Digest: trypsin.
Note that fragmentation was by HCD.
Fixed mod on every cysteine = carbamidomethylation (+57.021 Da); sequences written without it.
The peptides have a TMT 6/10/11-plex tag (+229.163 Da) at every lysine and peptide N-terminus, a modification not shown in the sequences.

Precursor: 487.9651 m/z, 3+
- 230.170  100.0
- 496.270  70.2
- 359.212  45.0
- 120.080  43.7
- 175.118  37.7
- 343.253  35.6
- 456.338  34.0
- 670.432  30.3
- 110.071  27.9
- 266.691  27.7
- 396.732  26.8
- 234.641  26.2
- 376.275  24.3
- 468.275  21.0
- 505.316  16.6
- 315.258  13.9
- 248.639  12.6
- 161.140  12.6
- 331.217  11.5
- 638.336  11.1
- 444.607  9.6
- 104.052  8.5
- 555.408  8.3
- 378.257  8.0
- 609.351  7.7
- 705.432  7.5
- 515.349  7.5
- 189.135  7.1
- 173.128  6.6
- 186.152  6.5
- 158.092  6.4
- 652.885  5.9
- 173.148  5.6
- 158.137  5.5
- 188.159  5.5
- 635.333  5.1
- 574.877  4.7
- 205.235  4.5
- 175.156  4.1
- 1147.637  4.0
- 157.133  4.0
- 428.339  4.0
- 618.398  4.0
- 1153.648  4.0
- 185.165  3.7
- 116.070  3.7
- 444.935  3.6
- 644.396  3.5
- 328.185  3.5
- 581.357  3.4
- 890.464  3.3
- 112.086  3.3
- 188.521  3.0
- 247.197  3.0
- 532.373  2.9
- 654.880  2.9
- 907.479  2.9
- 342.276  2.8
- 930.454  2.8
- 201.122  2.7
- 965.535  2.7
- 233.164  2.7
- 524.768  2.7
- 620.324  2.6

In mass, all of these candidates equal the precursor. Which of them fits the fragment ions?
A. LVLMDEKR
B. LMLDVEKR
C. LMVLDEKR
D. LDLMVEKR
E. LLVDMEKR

E. The b and y ion matches total 8 for A, 6 for B, 6 for C, 6 for D and 10 for E.

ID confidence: near certain, 99%
Fragment ions:
ion	m/z
immonium M	104.052
immonium R-NH3	112.086
y1-NH3	158.092
y1	175.118
whole tag	230.170
y2^2+	266.691
a1	315.258
int(LVD)	328.185
b1	343.253
y4^2+	396.732
a2	428.339
b2	456.338
y2-NH3	515.349
y2	532.373
b3	555.408
b7^2+	644.396
b4	670.432
y5-NH3	890.464
y5	907.479